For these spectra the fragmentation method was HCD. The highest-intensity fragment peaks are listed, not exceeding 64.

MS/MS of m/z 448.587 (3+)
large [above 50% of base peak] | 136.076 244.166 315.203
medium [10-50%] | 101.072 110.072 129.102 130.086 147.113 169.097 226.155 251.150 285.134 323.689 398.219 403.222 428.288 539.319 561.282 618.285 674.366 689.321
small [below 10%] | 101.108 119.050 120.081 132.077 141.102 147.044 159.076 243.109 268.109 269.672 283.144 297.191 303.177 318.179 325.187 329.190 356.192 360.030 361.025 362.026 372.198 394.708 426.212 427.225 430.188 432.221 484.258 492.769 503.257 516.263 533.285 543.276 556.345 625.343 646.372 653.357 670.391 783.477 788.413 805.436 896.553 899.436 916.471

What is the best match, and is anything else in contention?
YFHLLNQIAPK (99%)

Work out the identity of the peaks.
y1 (147.113); y2 (244.166); y3 (315.203); y4 (428.288); y5 (556.345); y6 (670.391); y7 (783.477); y8 (896.553); b4 (561.282); b5 (674.366); b6 (788.413); b6(2+) (394.708); b7 (916.471); y1-18 (129.102); y1-17 (130.086); y2-18 (226.155); y3-18 (297.191); y5-17 (539.319); y6-17 (653.357); b3-18 (430.188); b4-18 (543.276); b7-17 (899.436); a2 (283.144); a4 (533.285); a5 (646.372); internal AP-28 (141.102); internal AP (169.097); internal NQ (243.109); internal HL (251.150); internal FH (285.134); internal LNQ (356.192); internal FHL (398.219); immonium Q (101.072); immonium K (101.108); immonium H (110.072); immonium F (120.081); immonium Y (136.076)

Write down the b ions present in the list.
b4, b5, b6 and b7.

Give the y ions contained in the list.
y1, y2, y3, y4, y5, y6, y7 and y8.

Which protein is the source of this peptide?
Plastin-1 (PLS1, Q14651), residues 301 to 311 (shared; other genes: 1).